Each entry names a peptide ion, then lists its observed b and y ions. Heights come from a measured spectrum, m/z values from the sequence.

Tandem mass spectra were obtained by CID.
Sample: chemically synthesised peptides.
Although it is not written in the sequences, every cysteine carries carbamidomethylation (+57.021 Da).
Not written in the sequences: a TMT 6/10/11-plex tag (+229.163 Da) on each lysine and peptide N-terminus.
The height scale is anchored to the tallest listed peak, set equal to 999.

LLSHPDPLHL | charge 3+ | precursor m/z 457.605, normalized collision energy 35
  [269.161, 143] "y2"
  [340.718, 309] "b4²⁺"
  [343.254, 107] "b1"
  [346.192, 904] "y6²⁺"
  [382.245, 12] "y3"
  [389.245, 12] "b5²⁺"
  [446.758, 999] "b6²⁺"
  [479.298, 452] "y4"
  [495.285, 119] "b7²⁺"
  [543.370, 393] "b3"
  [551.827, 940] "b8²⁺"
  [594.325, 59] "y5"
  [620.356, 488] "b9²⁺"
  [680.429, 500] "b4"
  [691.377, 476] "y6"
  [892.509, 36] "b6"

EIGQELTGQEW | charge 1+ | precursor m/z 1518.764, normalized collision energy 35
  [472.297, 50] "b2"
  [529.318, 60] "b3"
  [657.377, 160] "b4"
  [786.419, 450] "b5"
  [899.504, 400] "b6"
  [1000.551, 340] "b7"
  [1047.474, 10] "y9"
  [1057.573, 160] "b8"
  [1160.558, 40] "y10"
  [1185.631, 619] "b9"
  [1314.674, 999] "b10"

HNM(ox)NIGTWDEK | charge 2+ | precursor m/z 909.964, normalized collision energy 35
  [376.276, 285] "y1"
  [505.318, 999] "y2"
  [620.345, 143] "y3"
  [806.425, 143] "y4"
  [855.434, 428] "b5"
  [964.494, 571] "y6"
  [1077.578, 143] "y7"
  [1314.610, 571] "b9"

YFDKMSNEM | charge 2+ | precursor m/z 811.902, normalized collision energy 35
  [393.234, 90] "b1"
  [480.176, 10] "y4"
  [506.797, 150] "b4²⁺"
  [540.302, 70] "b2"
  [572.317, 160] "b5²⁺"
  [615.788, 140] "y8²⁺"
  [655.329, 999] "b3"
  [672.855, 320] "b7²⁺"
  [737.376, 769] "b8²⁺"
  [968.474, 849] "y6"
  [1012.587, 30] "b4"
  [1083.501, 90] "y7"
  [1143.627, 30] "b5"
  [1230.570, 200] "y8"
  [1344.702, 10] "b7"

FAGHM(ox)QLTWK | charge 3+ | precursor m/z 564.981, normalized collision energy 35
  [321.682, 138] "b4²⁺"
  [376.276, 344] "y1"
  [377.239, 69] "b1"
  [388.747, 34] "y4²⁺"
  [395.199, 310] "b5²⁺"
  [459.229, 758] "b6²⁺"
  [505.297, 34] "b3"
  [515.771, 999] "b7²⁺"
  [526.294, 172] "y6²⁺"
  [562.355, 103] "y2"
  [642.356, 207] "b4"
  [659.334, 69] "b9²⁺"
  [663.403, 689] "y3"
  [776.487, 138] "y4"
  [789.392, 69] "b5"
  [904.545, 69] "y5"

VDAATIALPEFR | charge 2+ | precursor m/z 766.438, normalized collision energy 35
  [322.187, 679] "y2"
  [329.239, 230] "b1"
  [444.266, 999] "b2"
  [515.303, 260] "b3"
  [548.283, 310] "y4"
  [586.340, 260] "b4"
  [602.322, 20] "y11²⁺"
  [661.367, 150] "y5"
  [687.387, 260] "b5"
  [732.404, 220] "y6"
  [800.472, 260] "b6"
  [845.488, 120] "y7"
  [871.509, 639] "b7"
  [946.536, 160] "y8"
  [984.593, 500] "b8"
  [1017.573, 130] "y9"
  [1088.610, 360] "y10"
  [1203.637, 150] "y11"
  [1210.688, 110] "b10"
  [1357.756, 30] "b11"

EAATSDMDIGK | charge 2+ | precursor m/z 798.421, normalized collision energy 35
  [359.213, 240] "b1"
  [376.276, 150] "y1"
  [430.250, 210] "b2"
  [433.297, 240] "y2"
  [497.757, 50] "y7²⁺"
  [501.287, 190] "b3"
  [546.381, 999] "y3"
  [583.800, 30] "y9²⁺"
  [602.335, 120] "b4"
  [661.408, 110] "y4"
  [689.367, 80] "b5"
  [792.449, 250] "y5"
  [804.394, 310] "b6"
  [907.476, 100] "y6"
  [935.434, 80] "b7"
  [994.508, 170] "y7"
  [1050.461, 829] "b8"
  [1095.555, 220] "y8"
  [1163.545, 150] "b9"
  [1166.592, 140] "y9"
  [1220.567, 90] "b10"
  [1237.630, 210] "y10"

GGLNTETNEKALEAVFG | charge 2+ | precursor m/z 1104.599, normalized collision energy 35
  [457.297, 20] "b3"
  [571.340, 20] "b4"
  [672.388, 20] "b5"
  [751.914, 110] "b10²⁺"
  [787.433, 140] "b11²⁺"
  [801.430, 60] "b6"
  [843.975, 220] "b12²⁺"
  [876.454, 10] "y14²⁺"
  [902.478, 30] "b7"
  [908.496, 629] "b13²⁺"
  [944.015, 989] "b14²⁺"
  [993.549, 999] "b15²⁺"
  [1016.521, 30] "b8"
  [1063.635, 40] "y8"
  [1067.083, 430] "b16²⁺"
  [1145.564, 40] "b9"
  [1192.677, 10] "y9"
  [1407.768, 30] "y11"
  [1502.822, 10] "b10"
  [1573.859, 10] "b11"
  [1751.901, 10] "y14"

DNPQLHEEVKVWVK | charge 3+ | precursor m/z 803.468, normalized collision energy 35
  [331.215, 40] "y3²⁺"
  [345.197, 260] "b1"
  [376.276, 999] "y1"
  [459.240, 140] "b2"
  [467.751, 40] "b6²⁺"
  [475.344, 100] "y2"
  [532.272, 60] "b7²⁺"
  [556.293, 20] "b3"
  [559.379, 100] "y5²⁺"
  [596.793, 120] "b8²⁺"
  [608.913, 180] "y6²⁺"
  [646.328, 140] "b9²⁺"
  [661.423, 300] "y3"
  [673.434, 210] "y7²⁺"
  [684.351, 150] "b4"
  [737.955, 290] "y8²⁺"
  [760.492, 340] "y4"
  [797.435, 20] "b5"
  [806.485, 30] "y9²⁺"
  [824.957, 300] "b10²⁺"
  [863.027, 110] "y10²⁺"
  [874.491, 330] "b11²⁺"
  [927.056, 20] "y11²⁺"
  [934.494, 80] "b6"
  [967.530, 230] "b12²⁺"
  [975.582, 400] "y12²⁺"
  [1017.065, 210] "b13²⁺"
  [1032.604, 370] "y13²⁺"
  [1063.537, 50] "b7"
  [1117.750, 220] "y5"
  [1192.580, 100] "b8"
  [1216.818, 30] "y6"
  [1291.648, 40] "b9"
  [1345.861, 10] "y7"
  [1474.903, 20] "y8"
  [1611.962, 10] "y9"